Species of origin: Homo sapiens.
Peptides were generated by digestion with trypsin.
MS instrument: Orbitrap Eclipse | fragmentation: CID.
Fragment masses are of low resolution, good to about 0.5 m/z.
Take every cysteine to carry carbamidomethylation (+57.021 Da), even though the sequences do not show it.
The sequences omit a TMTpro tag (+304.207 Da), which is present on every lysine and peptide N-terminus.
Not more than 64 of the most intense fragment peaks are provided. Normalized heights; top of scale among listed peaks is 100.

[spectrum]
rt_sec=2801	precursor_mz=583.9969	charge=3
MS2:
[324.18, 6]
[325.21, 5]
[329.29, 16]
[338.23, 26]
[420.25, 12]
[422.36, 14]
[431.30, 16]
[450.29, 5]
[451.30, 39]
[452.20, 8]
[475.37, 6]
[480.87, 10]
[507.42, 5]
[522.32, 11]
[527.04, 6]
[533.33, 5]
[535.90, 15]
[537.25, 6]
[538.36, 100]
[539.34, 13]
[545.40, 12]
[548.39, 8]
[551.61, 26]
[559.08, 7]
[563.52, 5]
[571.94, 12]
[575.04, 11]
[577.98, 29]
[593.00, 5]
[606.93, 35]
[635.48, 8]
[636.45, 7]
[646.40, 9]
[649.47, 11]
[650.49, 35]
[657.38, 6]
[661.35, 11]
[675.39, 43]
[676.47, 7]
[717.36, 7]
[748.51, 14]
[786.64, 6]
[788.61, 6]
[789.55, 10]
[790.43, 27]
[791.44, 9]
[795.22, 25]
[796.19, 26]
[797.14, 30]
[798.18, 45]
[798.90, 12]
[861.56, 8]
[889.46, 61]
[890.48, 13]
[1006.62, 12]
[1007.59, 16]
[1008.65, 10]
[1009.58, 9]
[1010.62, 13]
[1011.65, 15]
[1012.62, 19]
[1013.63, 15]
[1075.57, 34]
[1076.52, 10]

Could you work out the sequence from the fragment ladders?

The precursor sits at m/z 583.9969 with charge 3+, so the neutral mass is 1748.969 Da.

The y-ion series, read from the C-terminus, with a start of 19.018 (water plus a proton):
y1 451.30: +432.28 = K(+304.21)
y2 538.36: +87.06 = S
y3 675.39: +137.03 = H
y4 861.56: +186.17 = W
Subtract the last y ion from the whole peptide (MH+): 888.42 = residues not identified by this step

Start at 1.007 (a proton) and follow the b series from the N-terminus:
b2 475.37: +474.36 = possibly A + V, or G + L/I, after taking off the terminal +304.21 (order not shown)
b? 661.35: +185.98 = possibly W, or A + D, or E + G, or S + V (order not shown)
b? 790.43: +129.08 = E
b? 889.46: +99.03 = V
b? 1075.57: +186.11 = W
Last b ion to MH+ minus water: 656.40 = residues not identified by this step

What the steps support is (474.36 Da)(185.98 Da)EVWHSK; they leave the rest open.

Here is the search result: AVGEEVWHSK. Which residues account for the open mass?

Gap 474.36 -> [TMTpro]-AV (474.313)
Gap 185.98 -> GE (186.064)
Total: 1748.971 Da calculated, 1748.969 Da from the precursor.

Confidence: 99%
Peak identities: 538.36 y2, 889.46 b6, 675.39 y3, 451.30 y1, 650.49 b9²⁺, 606.93 b8²⁺, 1075.57 b7, 577.98 parent-H2O³⁺, 790.43 b5, 338.23 y3²⁺, 431.30 y4²⁺, 539.34 y2 13C, 890.48 b6 13C, 545.40 y6²⁺, 661.35 b4, 480.87 y5²⁺, 1076.52 b7 13C, 791.44 b5 13C, 861.56 y4, 452.20 y1 13C, 676.47 y3 13C, 657.38 y3-H2O, 475.37 b2